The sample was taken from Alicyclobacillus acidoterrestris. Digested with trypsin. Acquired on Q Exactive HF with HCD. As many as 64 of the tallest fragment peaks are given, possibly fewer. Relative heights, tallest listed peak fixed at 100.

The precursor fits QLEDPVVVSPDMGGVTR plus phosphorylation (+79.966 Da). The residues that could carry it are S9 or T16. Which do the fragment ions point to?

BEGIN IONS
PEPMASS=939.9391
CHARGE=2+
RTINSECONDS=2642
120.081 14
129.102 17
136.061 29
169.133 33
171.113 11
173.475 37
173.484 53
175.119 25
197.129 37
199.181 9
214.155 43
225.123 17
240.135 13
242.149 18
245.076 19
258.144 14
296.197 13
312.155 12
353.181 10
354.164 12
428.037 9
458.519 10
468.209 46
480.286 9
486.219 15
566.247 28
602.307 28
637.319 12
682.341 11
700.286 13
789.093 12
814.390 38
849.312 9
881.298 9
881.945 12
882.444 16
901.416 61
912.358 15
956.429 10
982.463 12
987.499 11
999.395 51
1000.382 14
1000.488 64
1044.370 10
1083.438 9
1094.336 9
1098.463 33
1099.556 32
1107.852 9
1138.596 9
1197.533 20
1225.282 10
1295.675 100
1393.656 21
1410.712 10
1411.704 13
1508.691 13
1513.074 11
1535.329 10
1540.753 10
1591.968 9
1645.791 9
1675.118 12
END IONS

Localized to T16: QLEDPVVVSPDMGGVT[+79.9663]R. Supporting ion data: y_6 at 700.286 and y_8 at 912.358. Fit: T16, not S9.

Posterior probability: 99%
Fragment matches:
169.133 → internal PV-CO
175.119 → y_1
197.129 → internal PV
214.155 → a_2
225.123 → b_2-NH3
242.149 → b_2
245.076 → internal ED
296.197 → internal PVV
312.155 → internal DPV
353.181 → b_3-H2O
354.164 → b_3-NH3
468.209 → b_4-H2O
486.219 → b_4
566.247 → b_5-NH3
602.307 → y_6-H3PO4
682.341 → b_6
700.286 → y_6
814.390 → y_8-H3PO4
901.416 → y_9-H3PO4
912.358 → y_8
999.395 → y_9
1000.488 → y_10-H3PO4
1098.463 → y_10
1099.556 → y_11-H3PO4
1197.533 → y_11
1295.675 → y_13-H3PO4
1393.656 → y_13
1410.712 → y_14-H3PO4
1411.704 → y_14-H3PO4 iso1
1508.691 → y_14